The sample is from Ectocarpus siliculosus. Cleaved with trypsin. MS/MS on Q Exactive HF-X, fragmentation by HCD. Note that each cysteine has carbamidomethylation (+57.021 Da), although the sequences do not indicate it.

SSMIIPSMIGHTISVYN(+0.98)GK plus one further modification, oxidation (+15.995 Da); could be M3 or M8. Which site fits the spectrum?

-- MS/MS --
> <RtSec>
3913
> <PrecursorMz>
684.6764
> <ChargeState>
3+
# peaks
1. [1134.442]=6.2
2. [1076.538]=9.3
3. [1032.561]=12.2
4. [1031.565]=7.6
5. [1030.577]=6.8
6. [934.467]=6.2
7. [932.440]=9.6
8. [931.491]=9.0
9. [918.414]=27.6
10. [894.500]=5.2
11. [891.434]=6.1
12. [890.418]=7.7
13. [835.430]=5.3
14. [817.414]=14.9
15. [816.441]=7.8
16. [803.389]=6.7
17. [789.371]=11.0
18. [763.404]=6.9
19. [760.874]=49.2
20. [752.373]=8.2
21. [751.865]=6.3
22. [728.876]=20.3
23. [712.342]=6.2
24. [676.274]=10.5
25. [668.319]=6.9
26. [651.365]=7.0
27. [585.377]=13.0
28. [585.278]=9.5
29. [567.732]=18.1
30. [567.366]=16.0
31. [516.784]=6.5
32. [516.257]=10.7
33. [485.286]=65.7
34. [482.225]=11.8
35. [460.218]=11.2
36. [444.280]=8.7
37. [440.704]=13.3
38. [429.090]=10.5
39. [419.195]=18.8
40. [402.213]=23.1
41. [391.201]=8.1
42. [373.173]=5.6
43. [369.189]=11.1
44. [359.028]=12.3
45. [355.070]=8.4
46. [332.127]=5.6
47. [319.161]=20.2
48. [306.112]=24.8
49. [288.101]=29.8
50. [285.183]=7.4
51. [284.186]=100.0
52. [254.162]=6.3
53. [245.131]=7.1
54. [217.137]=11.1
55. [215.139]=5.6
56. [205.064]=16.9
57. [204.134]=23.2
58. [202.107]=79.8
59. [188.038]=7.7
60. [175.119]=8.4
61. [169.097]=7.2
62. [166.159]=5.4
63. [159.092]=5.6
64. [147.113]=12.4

Modification at M8 explains b3 at 306.112, b4 at 419.195 and y14^2 at 760.874; modification at M3 does not. The modified residue is M8: SSMIIPSM(+15.99)IGHTISVYN(+0.98)GK.

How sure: high
Annotation: {"147.113": "y1", "204.134": "y2", "288.101": "b3-H2O", "306.112": "b3", "319.161": "y3", "332.127": "internal-PSM(+15.99)", "391.201": "a4", "419.195": "b4", "482.225": "y4", "668.319": "y6", "712.342": "y13^2", "728.876": "y14-CH4SO^2", "751.865": "y14-H2O^2", "752.373": "y14-H2O^2+i", "760.874": "y14^2", "763.404": "y7-H2O", "817.414": "y15^2", "1076.538": "y10"}